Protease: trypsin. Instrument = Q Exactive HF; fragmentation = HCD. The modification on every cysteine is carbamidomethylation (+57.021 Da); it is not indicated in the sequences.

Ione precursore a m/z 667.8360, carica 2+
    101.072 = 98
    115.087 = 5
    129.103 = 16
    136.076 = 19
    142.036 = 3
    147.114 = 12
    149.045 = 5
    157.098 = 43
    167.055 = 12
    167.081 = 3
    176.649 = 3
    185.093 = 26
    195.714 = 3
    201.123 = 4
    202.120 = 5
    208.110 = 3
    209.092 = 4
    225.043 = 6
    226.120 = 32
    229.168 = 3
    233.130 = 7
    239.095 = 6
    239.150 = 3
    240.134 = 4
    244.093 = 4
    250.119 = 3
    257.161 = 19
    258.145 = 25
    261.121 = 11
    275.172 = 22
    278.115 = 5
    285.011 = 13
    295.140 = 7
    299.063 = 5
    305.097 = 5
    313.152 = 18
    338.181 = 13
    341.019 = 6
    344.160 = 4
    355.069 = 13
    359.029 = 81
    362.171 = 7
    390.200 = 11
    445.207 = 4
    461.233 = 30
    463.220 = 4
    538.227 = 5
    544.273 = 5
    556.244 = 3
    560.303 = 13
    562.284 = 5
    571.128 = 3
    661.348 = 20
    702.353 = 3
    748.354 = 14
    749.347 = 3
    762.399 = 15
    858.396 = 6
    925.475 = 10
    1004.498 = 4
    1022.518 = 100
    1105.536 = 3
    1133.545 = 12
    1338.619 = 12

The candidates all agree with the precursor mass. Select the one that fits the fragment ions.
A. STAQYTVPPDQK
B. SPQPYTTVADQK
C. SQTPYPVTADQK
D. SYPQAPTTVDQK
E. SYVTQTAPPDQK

Candidate B. Looking at matched b and y ions, we get 3 for A, 11 for B, 6 for C, 3 for D and 3 for E.

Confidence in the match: secure
Assigned peaks: 101.072 = immonium Q, 129.103 = y1-H2O+, 136.076 = immonium Y, 147.114 = y1+, 157.098 = a2+, 167.081 = b2-H2O+, 185.093 = b2+, 201.123 = int(TV), 226.120 = int(PQ), 244.093 = int(DQ), 257.161 = y2-H2O+, 258.145 = y2-NH3+, 275.172 = y2+, 295.140 = b3-H2O+, 313.152 = b3+, 344.160 = int(PYT-H2O), 362.171 = int(PYT), 390.200 = y3+, 461.233 = y4+, 463.220 = int(PYTT), 556.244 = b5-NH3+, 560.303 = y5+, 661.348 = y6+, 762.399 = y7+, 925.475 = y8+, 1004.498 = y9-H2O+, 1022.518 = y9+, 1133.545 = y10-NH3+